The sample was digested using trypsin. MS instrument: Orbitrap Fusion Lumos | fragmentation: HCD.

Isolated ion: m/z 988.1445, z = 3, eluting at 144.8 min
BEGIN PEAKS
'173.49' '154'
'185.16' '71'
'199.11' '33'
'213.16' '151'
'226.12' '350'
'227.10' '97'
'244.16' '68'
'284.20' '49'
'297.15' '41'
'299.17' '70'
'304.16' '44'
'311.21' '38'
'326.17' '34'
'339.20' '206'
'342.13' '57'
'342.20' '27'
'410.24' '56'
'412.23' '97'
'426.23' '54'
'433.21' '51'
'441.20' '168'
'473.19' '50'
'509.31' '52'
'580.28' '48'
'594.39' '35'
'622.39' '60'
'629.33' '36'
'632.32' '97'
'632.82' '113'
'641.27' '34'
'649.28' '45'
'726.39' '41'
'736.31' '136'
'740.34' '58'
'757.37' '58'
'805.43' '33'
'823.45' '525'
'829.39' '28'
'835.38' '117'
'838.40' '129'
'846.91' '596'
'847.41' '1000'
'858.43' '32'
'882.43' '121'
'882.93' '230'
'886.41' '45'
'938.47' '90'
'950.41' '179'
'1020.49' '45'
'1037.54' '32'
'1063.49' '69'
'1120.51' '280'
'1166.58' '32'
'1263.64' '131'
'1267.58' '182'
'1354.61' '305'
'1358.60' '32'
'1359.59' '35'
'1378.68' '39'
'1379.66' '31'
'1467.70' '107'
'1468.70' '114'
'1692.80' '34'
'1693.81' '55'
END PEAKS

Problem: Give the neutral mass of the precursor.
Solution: 2961.412 Da, found by subtracting 1.00728 from the m/z and multiplying the difference by 3.

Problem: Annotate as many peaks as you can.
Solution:
mz,ion
244.16,y2
299.17,b3
326.17,int LDP
342.13,int DPE
342.20,int VEL
412.23,y7^2
441.20,int DPEV
473.19,int ELDD
580.28,int PPHTF
629.33,y5
632.32,y11^2
632.82,y11^2 iso1
641.27,b6-17
726.39,y6
740.34,b7-17
757.37,b7
805.43,y7-18
823.45,y7
858.43,y15-18^2
886.41,b8
938.47,y8
1037.54,y9
1166.58,y10
1263.64,y11
1358.60,b12
1359.59,b12 iso1
1378.68,y12

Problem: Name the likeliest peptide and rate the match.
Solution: IGQMNNVELDDELLDPEVDPPHTFPK (confident)
Likely co-fragmented peptide: VLAPQISFGLDVSSEEER, 2+, precursor 988.50. Ions: b2 213.16, b3 284.20, y2 304.16, y3 433.21, b5 509.31, b6 622.39, y5 649.28, y6 736.31, y7 835.38, y8 950.41, y9 1063.49, y10 1120.51, y11 1267.58, y12 1354.61, y13 1467.70, y15 1692.80